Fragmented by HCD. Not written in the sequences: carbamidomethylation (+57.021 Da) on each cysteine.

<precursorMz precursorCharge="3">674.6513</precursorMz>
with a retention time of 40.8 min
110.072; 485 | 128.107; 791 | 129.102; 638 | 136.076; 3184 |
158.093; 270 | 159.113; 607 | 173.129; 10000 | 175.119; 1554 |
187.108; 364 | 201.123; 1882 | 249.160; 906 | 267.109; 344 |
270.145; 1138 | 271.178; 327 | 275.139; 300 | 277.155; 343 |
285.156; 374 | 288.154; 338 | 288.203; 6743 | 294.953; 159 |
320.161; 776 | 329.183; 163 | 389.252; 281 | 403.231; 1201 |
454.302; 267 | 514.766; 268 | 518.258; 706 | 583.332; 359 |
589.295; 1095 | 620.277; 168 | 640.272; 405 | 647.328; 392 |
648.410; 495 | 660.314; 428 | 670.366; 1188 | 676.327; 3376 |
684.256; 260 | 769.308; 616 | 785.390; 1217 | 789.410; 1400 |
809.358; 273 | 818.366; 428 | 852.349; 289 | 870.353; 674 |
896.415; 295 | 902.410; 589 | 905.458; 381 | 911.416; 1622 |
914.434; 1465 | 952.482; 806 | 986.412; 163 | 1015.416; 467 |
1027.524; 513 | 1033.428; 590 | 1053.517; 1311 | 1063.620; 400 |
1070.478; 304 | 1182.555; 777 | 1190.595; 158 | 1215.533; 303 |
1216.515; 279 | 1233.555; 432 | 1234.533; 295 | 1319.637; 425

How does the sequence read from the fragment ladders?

Precursor m/z 674.6513, charge 3+, neutral mass 2020.932 Da.

y series, read from the C-terminus, starting from water plus a proton (19.018):
y1 175.119: +156.101 = R
y2 288.203: +113.084 = L/I
y3 403.231: +115.028 = D
y4 518.258: +115.027 = D
y5 589.295: +71.037 = A
y6 676.327: +87.032 = S
y7 789.410: +113.083 = L/I
y8 952.482: +163.072 = Y
y9 1053.517: +101.035 = T
y10 1182.555: +129.038 = E
Last y -> MH+ (whole peptide): 839.38 = a stretch that the mass alone does not identify

b fragments, read from the N-terminus, starting with one proton (1.007):
b2 201.123: +200.116 = a gap, perhaps L/I + S, or T + V
b3 288.154: +87.031 = S
b 1070.478: +782.324 = a stretch that the mass alone does not identify

Between the cleavages of b 288.154 and y 1182.555, by the precursor mass: 552.24 = a stretch that the mass alone does not identify

So far the sequence reads <200.116>S<552.24>ETYLSADDLR, with masses in place of the unread parts. Mass does not tell L from I, so L stands for either.

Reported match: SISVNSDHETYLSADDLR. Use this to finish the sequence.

Gap 200.116 -> SI (200.116)
Gap 552.24 -> VNSDH (552.229)
The peptide's calculated mass is 2020.934 Da.

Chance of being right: 99%
Fragment matches:
173.129: a2
288.203: y2
676.327: y6
136.076: immonium Y
201.123: b2
911.416: y16^2+
175.119: y1
789.410: y7
1053.517: y9
403.231: y3
270.145: b3-18
589.295: y5
249.160: internal YL-28
952.482: y8
1182.555: y10
518.258: y4
159.113: internal SV-28
902.410: y16-18^2+
110.072: immonium H
660.314: y11^2+
818.366: y14^2+
1319.637: y11
187.108: internal SV
267.109: internal HE
277.155: internal YL
288.154: b3
271.178: y2-17
1070.478: b10
1215.533: b11-18
1216.515: b11-17
809.358: y14-18^2+
158.093: y1-17